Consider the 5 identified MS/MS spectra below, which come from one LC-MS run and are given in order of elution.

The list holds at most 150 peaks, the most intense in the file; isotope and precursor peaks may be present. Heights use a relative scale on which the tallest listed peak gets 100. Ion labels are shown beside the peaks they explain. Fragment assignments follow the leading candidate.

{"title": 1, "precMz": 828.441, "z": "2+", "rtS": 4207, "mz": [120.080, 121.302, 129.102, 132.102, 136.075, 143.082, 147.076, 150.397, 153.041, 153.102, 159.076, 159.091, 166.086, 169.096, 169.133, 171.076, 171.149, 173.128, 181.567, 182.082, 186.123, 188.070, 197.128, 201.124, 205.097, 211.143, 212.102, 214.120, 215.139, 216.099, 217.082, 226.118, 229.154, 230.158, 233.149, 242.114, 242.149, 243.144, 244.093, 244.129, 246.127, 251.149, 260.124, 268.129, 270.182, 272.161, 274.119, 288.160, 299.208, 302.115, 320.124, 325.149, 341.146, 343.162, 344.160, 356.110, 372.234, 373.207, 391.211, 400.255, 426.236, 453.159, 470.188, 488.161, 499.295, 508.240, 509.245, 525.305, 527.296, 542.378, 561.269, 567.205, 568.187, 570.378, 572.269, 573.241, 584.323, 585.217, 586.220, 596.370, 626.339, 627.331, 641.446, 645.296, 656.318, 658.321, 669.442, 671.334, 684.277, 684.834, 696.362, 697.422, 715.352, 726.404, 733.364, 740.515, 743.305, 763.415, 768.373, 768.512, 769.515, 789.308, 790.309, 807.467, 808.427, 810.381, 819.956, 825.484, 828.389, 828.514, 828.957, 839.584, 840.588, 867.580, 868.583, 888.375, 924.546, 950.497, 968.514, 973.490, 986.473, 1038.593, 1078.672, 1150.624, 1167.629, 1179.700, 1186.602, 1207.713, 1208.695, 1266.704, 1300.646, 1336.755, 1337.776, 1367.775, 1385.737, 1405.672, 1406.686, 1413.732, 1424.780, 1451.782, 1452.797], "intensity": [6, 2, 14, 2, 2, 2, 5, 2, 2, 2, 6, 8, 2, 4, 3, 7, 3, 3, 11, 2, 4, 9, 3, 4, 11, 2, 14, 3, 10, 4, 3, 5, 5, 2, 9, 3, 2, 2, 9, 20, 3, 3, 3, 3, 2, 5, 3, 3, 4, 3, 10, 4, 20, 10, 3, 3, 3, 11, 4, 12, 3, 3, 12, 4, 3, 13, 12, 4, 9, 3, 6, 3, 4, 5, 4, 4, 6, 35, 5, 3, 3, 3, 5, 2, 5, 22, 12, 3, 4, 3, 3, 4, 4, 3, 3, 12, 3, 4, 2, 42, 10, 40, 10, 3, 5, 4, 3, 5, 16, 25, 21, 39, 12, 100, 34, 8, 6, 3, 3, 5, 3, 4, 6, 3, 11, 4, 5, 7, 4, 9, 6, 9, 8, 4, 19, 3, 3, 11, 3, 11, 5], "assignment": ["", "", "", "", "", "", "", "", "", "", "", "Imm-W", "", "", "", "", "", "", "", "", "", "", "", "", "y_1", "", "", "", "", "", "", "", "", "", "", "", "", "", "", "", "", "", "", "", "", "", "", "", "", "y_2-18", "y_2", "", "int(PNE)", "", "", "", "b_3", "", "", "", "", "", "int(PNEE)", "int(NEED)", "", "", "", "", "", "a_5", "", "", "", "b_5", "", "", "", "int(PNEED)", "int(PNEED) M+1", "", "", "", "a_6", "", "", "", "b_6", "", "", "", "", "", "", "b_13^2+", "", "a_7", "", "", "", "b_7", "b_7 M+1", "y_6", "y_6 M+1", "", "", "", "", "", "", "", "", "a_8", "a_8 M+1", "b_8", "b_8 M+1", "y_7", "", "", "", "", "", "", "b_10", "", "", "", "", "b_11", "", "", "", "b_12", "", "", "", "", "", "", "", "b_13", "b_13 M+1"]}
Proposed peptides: {"SRKVVVVVPNEEDW": 0.99}
Calculated mass: 1654.8679 Da
Bonds covered: 9 of 13

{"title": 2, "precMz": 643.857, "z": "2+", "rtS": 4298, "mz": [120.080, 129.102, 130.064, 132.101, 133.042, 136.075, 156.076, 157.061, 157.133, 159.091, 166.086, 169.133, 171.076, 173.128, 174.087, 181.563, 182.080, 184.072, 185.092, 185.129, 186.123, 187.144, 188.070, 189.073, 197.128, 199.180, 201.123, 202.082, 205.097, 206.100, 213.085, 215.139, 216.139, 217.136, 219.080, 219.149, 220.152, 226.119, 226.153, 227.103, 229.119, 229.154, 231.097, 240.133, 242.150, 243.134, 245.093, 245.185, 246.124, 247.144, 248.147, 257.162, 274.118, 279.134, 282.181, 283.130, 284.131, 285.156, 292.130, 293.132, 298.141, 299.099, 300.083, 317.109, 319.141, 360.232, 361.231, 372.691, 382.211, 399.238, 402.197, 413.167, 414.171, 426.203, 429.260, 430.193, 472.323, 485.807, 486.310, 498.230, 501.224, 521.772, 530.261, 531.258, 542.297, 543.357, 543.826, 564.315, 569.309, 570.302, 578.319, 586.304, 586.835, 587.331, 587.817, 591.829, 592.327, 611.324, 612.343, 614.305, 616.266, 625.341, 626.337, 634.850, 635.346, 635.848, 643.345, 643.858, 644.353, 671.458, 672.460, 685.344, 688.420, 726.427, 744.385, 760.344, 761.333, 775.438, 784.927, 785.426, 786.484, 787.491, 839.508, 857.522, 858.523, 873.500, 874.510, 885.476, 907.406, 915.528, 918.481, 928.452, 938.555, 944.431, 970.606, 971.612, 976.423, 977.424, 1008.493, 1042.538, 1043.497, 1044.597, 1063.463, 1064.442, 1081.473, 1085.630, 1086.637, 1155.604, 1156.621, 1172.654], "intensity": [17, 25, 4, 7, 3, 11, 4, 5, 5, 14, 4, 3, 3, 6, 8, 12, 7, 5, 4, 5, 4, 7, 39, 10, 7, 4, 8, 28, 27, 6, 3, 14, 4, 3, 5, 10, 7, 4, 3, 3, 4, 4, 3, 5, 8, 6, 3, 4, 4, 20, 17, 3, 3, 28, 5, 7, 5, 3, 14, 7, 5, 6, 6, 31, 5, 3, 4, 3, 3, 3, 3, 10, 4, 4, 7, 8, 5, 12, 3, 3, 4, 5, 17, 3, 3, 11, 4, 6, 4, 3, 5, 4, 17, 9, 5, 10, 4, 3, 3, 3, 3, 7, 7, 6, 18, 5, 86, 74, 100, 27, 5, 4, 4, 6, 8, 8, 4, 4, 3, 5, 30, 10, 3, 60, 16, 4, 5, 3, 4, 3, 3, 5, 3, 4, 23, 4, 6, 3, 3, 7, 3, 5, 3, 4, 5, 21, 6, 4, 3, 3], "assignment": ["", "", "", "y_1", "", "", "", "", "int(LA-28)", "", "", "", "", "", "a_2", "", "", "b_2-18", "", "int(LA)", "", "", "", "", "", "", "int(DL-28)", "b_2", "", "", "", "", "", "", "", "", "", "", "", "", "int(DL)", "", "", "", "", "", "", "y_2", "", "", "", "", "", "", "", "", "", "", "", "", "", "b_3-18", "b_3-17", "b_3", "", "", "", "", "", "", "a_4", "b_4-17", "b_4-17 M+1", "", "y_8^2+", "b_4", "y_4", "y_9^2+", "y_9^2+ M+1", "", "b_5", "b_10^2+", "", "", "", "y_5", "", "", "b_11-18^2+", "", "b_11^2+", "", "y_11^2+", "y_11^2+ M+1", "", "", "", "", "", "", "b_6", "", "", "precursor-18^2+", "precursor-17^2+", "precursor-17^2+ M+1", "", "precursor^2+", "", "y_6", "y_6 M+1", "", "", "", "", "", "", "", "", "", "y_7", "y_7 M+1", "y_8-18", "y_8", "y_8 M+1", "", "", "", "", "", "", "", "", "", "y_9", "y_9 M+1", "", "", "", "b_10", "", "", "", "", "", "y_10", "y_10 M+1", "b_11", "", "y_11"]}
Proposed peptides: {"NSDLADKARALL": 0.99}
Calculated mass: 1285.6990 Da
Bonds covered: 10 of 11

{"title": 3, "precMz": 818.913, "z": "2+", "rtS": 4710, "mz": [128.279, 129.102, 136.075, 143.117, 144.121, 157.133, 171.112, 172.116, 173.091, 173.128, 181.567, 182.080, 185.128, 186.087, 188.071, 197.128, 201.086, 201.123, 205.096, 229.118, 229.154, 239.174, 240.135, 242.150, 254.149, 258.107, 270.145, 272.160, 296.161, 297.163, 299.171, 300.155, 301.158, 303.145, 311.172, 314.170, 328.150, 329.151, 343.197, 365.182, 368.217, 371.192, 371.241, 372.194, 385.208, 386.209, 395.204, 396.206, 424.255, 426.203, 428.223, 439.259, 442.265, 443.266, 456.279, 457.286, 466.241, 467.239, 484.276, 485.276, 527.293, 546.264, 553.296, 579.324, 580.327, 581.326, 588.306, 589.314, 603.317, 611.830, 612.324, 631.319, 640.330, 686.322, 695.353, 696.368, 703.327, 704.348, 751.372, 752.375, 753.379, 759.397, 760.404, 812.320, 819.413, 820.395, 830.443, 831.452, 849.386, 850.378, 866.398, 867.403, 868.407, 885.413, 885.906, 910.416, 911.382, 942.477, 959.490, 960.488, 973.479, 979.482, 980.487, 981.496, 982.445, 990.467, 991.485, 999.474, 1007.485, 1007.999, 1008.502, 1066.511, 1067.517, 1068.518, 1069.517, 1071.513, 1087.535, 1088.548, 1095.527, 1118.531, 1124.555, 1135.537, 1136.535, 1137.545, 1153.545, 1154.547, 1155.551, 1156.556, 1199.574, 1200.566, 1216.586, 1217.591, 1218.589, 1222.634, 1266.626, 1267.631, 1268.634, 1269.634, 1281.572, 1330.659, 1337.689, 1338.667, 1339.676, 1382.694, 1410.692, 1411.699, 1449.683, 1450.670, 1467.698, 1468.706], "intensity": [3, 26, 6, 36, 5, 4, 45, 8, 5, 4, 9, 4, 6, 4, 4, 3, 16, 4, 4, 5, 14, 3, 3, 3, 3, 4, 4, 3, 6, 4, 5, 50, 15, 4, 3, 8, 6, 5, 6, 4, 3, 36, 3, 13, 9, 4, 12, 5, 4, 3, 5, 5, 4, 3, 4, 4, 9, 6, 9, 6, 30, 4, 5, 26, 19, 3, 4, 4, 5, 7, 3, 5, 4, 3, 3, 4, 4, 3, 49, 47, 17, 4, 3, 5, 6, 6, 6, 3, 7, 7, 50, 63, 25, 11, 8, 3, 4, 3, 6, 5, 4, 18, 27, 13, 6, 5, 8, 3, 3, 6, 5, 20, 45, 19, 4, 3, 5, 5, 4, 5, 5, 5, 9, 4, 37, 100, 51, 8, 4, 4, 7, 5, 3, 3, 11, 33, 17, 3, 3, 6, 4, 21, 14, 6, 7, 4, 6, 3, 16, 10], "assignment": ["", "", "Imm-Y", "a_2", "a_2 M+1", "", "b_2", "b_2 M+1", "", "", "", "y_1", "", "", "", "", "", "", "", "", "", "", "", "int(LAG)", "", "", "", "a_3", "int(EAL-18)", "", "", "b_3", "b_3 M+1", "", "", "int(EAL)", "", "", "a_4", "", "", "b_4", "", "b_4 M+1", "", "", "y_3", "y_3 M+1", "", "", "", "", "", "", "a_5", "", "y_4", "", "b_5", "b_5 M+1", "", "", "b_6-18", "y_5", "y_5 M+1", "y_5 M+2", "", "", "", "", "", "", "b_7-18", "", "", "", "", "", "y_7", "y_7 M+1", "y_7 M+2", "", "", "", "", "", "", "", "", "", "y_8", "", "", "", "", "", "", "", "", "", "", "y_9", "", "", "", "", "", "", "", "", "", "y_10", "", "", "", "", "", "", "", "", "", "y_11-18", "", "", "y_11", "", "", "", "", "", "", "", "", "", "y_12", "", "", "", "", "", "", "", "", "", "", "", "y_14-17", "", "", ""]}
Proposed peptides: {"AVEALSSLDGDLAGRY": 0.99}
Calculated mass: 1635.8104 Da
Bonds covered: 12 of 15

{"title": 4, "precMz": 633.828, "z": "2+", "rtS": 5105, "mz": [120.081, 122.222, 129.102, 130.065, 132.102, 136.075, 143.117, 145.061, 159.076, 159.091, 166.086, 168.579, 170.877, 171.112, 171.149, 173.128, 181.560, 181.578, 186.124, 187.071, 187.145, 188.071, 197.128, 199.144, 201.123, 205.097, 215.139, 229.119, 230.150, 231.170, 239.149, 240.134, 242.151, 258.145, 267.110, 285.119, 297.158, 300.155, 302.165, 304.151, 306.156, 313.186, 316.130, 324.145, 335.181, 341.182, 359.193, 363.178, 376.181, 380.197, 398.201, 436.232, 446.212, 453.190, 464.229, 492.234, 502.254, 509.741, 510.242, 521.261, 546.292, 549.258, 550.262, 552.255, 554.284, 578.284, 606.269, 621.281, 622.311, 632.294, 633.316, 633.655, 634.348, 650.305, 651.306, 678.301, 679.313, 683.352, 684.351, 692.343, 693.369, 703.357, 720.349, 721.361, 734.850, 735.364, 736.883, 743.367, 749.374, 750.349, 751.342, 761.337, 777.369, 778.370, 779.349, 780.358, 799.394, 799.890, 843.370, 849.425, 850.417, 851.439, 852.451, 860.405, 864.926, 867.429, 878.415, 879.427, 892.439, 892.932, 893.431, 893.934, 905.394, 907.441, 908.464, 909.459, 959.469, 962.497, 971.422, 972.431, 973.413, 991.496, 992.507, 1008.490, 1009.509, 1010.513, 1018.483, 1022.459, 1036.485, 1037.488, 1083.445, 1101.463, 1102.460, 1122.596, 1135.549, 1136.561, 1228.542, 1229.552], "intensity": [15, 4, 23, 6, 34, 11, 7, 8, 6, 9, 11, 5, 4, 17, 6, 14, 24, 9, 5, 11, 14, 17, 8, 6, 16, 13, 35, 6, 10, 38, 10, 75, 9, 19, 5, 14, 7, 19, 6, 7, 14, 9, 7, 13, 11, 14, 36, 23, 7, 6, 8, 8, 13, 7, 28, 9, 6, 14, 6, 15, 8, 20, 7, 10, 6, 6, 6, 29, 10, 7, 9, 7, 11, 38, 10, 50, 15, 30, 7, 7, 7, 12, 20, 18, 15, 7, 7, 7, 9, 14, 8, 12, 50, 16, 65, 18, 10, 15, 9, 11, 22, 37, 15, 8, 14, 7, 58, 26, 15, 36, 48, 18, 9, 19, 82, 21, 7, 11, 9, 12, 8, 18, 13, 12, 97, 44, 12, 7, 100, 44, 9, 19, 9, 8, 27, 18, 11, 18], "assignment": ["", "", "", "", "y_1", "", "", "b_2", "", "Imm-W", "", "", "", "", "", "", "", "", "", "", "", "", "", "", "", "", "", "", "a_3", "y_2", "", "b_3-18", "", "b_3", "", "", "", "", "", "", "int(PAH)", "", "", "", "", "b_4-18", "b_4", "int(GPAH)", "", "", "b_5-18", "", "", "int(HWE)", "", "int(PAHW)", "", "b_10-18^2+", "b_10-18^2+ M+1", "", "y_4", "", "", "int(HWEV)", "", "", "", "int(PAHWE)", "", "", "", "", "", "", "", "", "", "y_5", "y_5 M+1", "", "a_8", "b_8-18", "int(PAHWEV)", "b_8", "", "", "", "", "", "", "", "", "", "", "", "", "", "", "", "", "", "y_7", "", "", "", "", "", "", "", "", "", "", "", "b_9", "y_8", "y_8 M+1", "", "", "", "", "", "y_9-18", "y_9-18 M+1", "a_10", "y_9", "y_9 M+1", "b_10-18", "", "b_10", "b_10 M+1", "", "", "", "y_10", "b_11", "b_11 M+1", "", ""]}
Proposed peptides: {"GSITGPAHWEVL": 0.99}
Calculated mass: 1265.6404 Da
Bonds covered: 9 of 11

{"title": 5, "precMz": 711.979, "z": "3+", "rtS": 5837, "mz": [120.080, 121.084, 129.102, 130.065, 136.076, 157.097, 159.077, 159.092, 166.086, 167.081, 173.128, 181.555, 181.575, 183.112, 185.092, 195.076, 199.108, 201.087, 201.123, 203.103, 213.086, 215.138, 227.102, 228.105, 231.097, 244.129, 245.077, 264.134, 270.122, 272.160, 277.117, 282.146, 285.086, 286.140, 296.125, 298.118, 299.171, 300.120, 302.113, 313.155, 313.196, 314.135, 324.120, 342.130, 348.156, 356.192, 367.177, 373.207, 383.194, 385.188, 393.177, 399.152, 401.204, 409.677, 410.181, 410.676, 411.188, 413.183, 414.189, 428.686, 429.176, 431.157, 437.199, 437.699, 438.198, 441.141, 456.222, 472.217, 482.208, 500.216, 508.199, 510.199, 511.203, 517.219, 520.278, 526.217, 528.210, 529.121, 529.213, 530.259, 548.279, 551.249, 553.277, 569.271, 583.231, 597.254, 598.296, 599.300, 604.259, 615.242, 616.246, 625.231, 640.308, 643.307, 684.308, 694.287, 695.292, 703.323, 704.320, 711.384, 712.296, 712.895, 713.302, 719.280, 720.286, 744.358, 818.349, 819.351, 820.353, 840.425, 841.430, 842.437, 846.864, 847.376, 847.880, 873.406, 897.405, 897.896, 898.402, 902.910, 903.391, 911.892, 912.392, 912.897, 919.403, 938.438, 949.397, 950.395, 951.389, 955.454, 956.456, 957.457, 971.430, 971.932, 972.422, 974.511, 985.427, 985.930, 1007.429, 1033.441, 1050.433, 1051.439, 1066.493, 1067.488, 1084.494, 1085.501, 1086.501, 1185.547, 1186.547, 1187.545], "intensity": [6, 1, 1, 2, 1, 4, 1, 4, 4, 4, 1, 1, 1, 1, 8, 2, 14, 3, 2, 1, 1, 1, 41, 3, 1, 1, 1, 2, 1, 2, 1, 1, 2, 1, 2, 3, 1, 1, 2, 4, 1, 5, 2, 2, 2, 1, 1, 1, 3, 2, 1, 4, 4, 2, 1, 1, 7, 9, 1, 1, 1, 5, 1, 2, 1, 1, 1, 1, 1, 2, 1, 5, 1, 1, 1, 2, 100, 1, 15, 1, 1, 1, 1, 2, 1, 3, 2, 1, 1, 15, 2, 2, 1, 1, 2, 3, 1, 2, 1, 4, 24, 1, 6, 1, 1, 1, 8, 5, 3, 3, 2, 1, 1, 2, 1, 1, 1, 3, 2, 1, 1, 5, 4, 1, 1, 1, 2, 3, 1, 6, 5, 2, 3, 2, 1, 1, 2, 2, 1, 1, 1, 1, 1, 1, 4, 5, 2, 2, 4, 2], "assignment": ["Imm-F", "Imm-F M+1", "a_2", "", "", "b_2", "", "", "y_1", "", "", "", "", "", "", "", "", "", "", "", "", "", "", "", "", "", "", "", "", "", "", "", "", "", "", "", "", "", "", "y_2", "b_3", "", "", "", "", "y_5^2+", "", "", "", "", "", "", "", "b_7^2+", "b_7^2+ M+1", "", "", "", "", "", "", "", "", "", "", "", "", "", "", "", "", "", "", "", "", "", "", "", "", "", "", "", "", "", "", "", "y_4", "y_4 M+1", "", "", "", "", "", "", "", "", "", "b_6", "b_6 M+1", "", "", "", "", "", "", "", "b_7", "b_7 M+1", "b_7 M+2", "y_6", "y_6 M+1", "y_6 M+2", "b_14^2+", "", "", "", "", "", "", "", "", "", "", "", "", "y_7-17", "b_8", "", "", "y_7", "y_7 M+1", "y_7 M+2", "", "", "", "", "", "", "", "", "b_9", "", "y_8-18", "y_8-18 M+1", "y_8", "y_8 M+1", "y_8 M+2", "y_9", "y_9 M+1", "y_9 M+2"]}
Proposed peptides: {"VGRC[Carbamidomethyl]TEDMTEDELREFF": 0.90}
Calculated mass: 2132.9143 Da
Bonds covered: 13 of 16

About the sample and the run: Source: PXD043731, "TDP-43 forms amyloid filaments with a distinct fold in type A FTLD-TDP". Derived from Homo sapiens. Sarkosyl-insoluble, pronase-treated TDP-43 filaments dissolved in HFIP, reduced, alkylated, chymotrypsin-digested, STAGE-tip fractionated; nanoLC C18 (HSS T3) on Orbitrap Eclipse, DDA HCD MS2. Enzymatic digestion was performed using chymotrypsin. Note that the data were acquired on Orbitrap Eclipse with HCD fragmentation.